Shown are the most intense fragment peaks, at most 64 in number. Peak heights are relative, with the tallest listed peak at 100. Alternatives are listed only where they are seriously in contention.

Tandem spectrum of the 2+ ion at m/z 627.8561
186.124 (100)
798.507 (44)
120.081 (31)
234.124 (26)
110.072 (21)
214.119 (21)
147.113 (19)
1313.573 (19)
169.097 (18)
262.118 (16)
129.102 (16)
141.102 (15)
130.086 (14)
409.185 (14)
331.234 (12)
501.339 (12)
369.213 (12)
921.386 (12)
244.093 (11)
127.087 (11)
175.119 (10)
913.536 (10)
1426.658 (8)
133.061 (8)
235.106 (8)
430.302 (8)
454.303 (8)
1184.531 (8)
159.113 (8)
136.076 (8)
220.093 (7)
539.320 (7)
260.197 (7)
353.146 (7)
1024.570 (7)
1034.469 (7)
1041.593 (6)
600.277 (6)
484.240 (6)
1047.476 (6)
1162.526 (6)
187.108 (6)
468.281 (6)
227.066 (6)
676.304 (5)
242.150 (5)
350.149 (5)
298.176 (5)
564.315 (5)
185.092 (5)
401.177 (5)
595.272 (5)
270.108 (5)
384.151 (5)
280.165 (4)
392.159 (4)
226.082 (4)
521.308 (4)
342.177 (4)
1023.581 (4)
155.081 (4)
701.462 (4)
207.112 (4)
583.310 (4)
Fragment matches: y1 +K at 147.113 | y2 +L at 260.197 | y3 +A at 331.234 | y4 +V at 430.302 | y5 +A at 501.339 | y7 +SI at 701.462 | y8 +P at 798.507 | y9 +D at 913.536 | y10 +Q at 1041.593 | b2 +NV at 214.119 | b3 +Q at 342.177 | y1-H2O at 129.102 | y1-NH3 at 130.086 | y10-H2O at 1023.581 | y10-NH3 at 1024.570 | a2 at 186.124 | int AVA at 242.150 | int PSI-H2O at 280.165 | int PSI at 298.176 | int PSIA at 369.213 | int PSIAV at 468.281 | int PSIAVA at 539.320
Likeliest peptide: NVQDPSIAVALK 99%
Formula: C55H95N15O18
Error: -0.2 ppm
Intensity explained: 46%
Bond coverage: 9 of 11
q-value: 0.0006

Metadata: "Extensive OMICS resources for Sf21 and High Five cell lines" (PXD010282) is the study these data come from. The study covers Spodoptera frugiperda and Trichoplusia ni. Sample conditions: strain: Sf21; material: cells; extract: tryptic peptides, high pH reversed-phase prefractionated; method: MaxQuant Andromeda peak list, HCD FTMS. Enzyme: trypsin. Fragments with a clear isotope pattern were recalculated as singly charged ions.